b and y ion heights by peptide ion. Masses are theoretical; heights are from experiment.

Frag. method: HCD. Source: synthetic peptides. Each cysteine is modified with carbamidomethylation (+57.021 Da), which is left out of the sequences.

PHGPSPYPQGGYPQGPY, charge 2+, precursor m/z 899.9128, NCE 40
182.081  497 [y(1)], 235.119  4094 [b(2)], 279.134  10000 [y(2)], 292.140  1012 [b(3)], 336.155  3950 [y(3)]
389.193  190 [b(4)], 464.214  349 [y(4)], 476.225  1709 [b(5)], 481.230  77 [b(9)^2+], 509.741  143 [b(10)^2+]
538.251  267 [b(11)^2+], 561.267  2725 [y(5)], 573.278  439 [b(6)], 724.330  136 [y(6)], 736.341  3225 [b(7)]
833.394  212 [b(8)], 961.453  595 [b(9)], 1018.474  400 [b(10)], 1063.484  111 [y(10)], 1075.496  1884 [b(11)]
1238.559  1689 [b(12)], 1463.670  142 [b(14)], 1520.692  205 [b(15)]

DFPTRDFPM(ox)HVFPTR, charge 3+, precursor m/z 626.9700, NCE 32
175.119  3008 [y(1)], 263.103  731 [b(2)], 373.219  3159 [y(3)], 378.711  3743 [y(6)^2+], 520.288  10000 [y(4)]
574.289  757 [y(9)^2+], 617.304  2301 [b(5)], 619.356  7900 [y(5)], 630.777  726 [b(10)^2+], 680.311  734 [b(11)^2+]
732.331  2059 [b(6)], 756.415  3970 [y(6)], 808.904  7627 [y(13)^2+], 879.400  2148 [b(7)], 1123.488  2710 [b(9)]

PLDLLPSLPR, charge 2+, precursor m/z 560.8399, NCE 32
175.119  746 [y(1)], 211.144  1805 [b(2)], 272.172  425 [y(2)], 326.171  4438 [b(3)], 385.256  112 [y(3)]
439.255  3279 [b(4)], 472.288  263 [y(4)], 552.339  1041 [b(5)], 569.341  10000 [y(5)], 682.425  2172 [y(6)]
795.509  1293 [y(7)], 910.536  4268 [y(8)], 1023.620  1184 [y(9)]

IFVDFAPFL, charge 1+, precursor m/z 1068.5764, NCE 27
261.160  1545 [b(2)], 279.170  1188 [y(2)], 360.228  481 [b(3)], 376.223  10000 [y(3)], 447.260  2256 [y(4)]
475.255  1671 [b(4)], 622.324  1300 [b(5)], 693.361  4575 [b(6)], 709.356  117 [y(6)], 790.413  550 [b(7)]
808.424  271 [y(7)], 937.482  1837 [b(8)]

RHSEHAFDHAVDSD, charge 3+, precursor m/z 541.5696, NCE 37
134.045  1980 [y(1)], 221.077  2162 [y(2)], 255.625  140 [b(4)^2+], 294.167  821 [b(2)], 324.154  3892 [b(5)^2+]
336.104  195 [y(3)], 359.673  2437 [b(6)^2+], 381.199  707 [b(3)], 433.207  753 [b(7)^2+], 453.185  213 [y(8)^2+]
490.720  10000 [b(8)^2+], 510.242  4717 [b(4)], 559.250  7080 [b(9)^2+], 594.768  2404 [b(10)^2+], 647.301  1273 [b(5)]
701.816  701 [b(12)^2+], 718.338  1093 [b(6)], 865.406  1388 [b(7)], 980.433  6616 [b(8)]

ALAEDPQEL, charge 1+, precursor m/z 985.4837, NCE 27
486.256  10000 [y(4)], 500.235  814 [b(5)], 601.283  2161 [y(5)], 725.346  869 [b(7)], 854.389  2427 [b(8)]

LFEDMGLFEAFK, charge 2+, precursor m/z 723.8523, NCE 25
147.113  662 [y(1)], 261.160  6641 [b(2)], 294.181  787 [y(2)], 365.218  1018 [y(3)], 390.202  1354 [b(3)]
494.261  808 [y(4)], 505.229  1418 [b(4)], 636.270  425 [b(5)], 641.329  1914 [y(5)], 667.310  615 [y(11)^2+]
754.413  792 [y(6)], 806.375  540 [b(7)], 811.435  5132 [y(7)], 942.475  2111 [y(8)], 1057.502  5083 [y(9)]
1186.545  10000 [y(10)], 1300.592  443 [b(11)], 1333.613  1302 [y(11)]

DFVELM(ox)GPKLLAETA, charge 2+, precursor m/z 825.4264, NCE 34
191.103  8682 [y(2)], 263.103  10000 [b(2)], 320.145  437 [y(3)], 362.171  4238 [b(3)], 391.182  146 [y(4)]
491.214  2881 [b(4)], 517.255  336 [b(9)^2+], 573.797  341 [b(10)^2+], 604.298  1155 [b(5)], 630.339  200 [b(11)^2+]
751.333  735 [b(6)], 808.355  450 [b(7)], 842.498  637 [y(8)], 899.520  1309 [y(9)], 1033.502  390 [b(9)]
1046.555  859 [y(10)], 1146.586  1281 [b(10)], 1159.639  492 [y(11)], 1259.670  681 [b(11)], 1288.682  389 [y(12)]
1330.708  294 [b(12)], 1387.750  144 [y(13)], 1459.750  312 [b(13)]

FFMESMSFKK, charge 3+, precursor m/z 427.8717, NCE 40
147.113  9082 [y(1)], 275.208  10000 [y(2)], 295.144  6001 [b(2)], 422.276  4675 [y(3)], 426.185  689 [b(3)]
509.308  7764 [y(4)], 640.349  2111 [y(5)], 727.381  6021 [y(6)], 856.423  6777 [y(7)], 987.464  1638 [y(8)]

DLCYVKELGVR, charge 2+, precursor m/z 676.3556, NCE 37
175.119  2803 [y(1)], 229.118  2590 [b(2)], 274.187  295 [y(2)], 331.209  1785 [y(3)], 351.219  676 [y(6)^2+]
389.149  6250 [b(3)], 400.753  281 [y(7)^2+], 444.293  4705 [y(4)], 482.285  742 [y(8)^2+], 552.212  550 [b(4)]
562.300  3315 [y(9)^2+], 573.336  4875 [y(5)], 618.842  586 [y(10)^2+], 651.281  149 [b(5)], 701.430  10000 [y(6)]
800.499  7847 [y(7)], 908.418  206 [b(7)], 963.562  6143 [y(8)], 1021.502  40 [b(8)], 1078.524  34 [b(9)]
1123.593  3447 [y(9)]

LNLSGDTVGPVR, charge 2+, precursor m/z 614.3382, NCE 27
175.119  349 [y(1)], 228.134  10000 [b(2)], 274.187  28 [y(2)], 314.692  10 [y(6)^2+], 341.218  1776 [b(3)]
371.240  614 [y(3)], 428.262  3286 [y(4)], 444.233  54 [y(9)^2+], 485.272  80 [b(5)], 500.775  851 [y(10)^2+]
527.330  906 [y(5)], 557.796  280 [y(11)^2+], 600.299  130 [b(6)], 628.378  1366 [y(6)], 701.346  104 [b(7)]
743.405  712 [y(7)], 800.415  4036 [b(8)], 800.426  4036 [y(8)], 857.436  48 [b(9)], 887.458  6157 [y(9)]
1000.542  3130 [y(10)], 1053.557  14 [b(11)], 1114.585  401 [y(11)]

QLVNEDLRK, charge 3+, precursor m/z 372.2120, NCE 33
147.113  1234 [y(1)], 208.653  3413 [y(3)^2+], 242.150  344 [b(2)], 266.166  862 [y(4)^2+], 303.214  2372 [y(2)]
330.687  656 [y(5)^2+], 341.218  219 [b(3)], 387.709  2925 [y(6)^2+], 416.298  10000 [y(3)], 437.243  3682 [y(7)^2+]
455.261  47 [b(4)], 484.762  180 [b(8)^2+], 493.785  33 [y(8)^2+], 531.325  5464 [y(4)], 584.304  40 [b(5)]
660.367  3286 [y(5)], 774.410  3921 [y(6)], 873.479  233 [y(7)]

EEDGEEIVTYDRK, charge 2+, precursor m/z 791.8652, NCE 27
259.092  1642 [b(2)], 303.214  3289 [y(2)], 418.241  2054 [y(3)], 431.141  1857 [b(4)], 512.277  1442 [y(8)^2+]
581.304  1906 [y(4)], 605.309  4478 [y(10)^2+], 662.823  3772 [y(11)^2+], 682.352  8799 [y(5)], 689.226  2073 [b(6)]
781.420  10000 [y(6)], 894.504  4187 [y(7)], 1023.547  4458 [y(8)], 1209.611  1799 [y(10)], 1324.638  3035 [y(11)]